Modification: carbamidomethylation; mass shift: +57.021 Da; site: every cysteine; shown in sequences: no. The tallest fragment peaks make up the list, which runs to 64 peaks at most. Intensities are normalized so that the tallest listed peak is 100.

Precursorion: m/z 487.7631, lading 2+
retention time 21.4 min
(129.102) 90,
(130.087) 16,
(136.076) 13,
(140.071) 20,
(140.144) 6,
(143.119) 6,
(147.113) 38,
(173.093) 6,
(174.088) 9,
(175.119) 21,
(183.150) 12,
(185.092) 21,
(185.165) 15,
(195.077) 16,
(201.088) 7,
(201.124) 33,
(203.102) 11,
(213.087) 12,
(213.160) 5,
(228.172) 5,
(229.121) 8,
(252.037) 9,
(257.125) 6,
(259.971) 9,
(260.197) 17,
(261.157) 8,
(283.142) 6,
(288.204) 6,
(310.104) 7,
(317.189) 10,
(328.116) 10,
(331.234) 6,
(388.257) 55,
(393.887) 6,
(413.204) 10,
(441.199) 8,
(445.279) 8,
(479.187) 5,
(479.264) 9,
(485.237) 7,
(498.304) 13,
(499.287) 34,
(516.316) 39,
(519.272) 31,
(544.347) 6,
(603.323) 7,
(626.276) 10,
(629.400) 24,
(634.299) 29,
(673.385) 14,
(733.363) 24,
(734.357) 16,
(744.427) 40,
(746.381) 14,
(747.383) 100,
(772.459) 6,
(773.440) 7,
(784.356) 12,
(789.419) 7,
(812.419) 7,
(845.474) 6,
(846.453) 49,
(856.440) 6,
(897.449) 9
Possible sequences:
  ETDLQGAIK - almost certain
Elemental formula: C41H71N11O16; Calculated monoisotopic mass: 973.5080 Da; Bond coverage: 8 of 8; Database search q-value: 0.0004
Labelled peaks:
147.11	y1
260.20	y2
331.23	y3
388.26	y4
516.32	y5
629.40	y6
744.43	y7
845.47	y8
129.10	y1-H2O
130.09	y1-NH3
499.29	y5-NH3
213.09	b2-H2O
328.12	b3-H2O
441.20	b4-H2O
626.28	b6-H2O
203.10	a2
257.13	internal-QGA

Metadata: Protease used: trypsin. Recorded with HCD fragmentation (instrument: LTQ Orbitrap Elite).